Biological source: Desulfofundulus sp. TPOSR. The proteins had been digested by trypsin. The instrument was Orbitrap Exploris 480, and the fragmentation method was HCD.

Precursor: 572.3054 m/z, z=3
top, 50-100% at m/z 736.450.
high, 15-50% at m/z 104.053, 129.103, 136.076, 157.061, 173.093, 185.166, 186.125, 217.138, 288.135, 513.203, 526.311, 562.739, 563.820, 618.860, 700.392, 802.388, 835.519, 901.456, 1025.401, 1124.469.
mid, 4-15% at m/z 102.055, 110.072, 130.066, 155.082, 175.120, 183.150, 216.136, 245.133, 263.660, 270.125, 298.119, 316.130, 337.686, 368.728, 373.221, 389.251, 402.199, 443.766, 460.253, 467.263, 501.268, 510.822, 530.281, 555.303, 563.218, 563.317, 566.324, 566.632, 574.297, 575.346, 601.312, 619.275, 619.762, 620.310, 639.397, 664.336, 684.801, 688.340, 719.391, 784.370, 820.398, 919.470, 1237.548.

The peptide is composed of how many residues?
14 residues in total.

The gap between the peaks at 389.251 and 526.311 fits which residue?
The distance between the peaks is 137.060, which fits the residue mass of histidine (H), 137.059.

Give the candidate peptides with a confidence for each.
EWYSEGKVPLHTLR [confident]

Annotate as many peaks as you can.
  736.450 y6
  136.076 imm. Y
  700.392 y12^2
  618.860 y11^2
  288.135 a2
  835.519 y7
  186.125 y3-H2O^2
  526.311 y4
  175.120 y1
  298.119 b2-H2O
  110.072 imm. H
  368.728 y6^2
  316.130 b2
  510.822 y9^2
  389.251 y3
  102.055 a1
  566.632 prec-NH3^3
  467.263 y12^3
  575.346 y10^2
  263.660 y4^2
  639.397 y5
  402.199 internal SEGK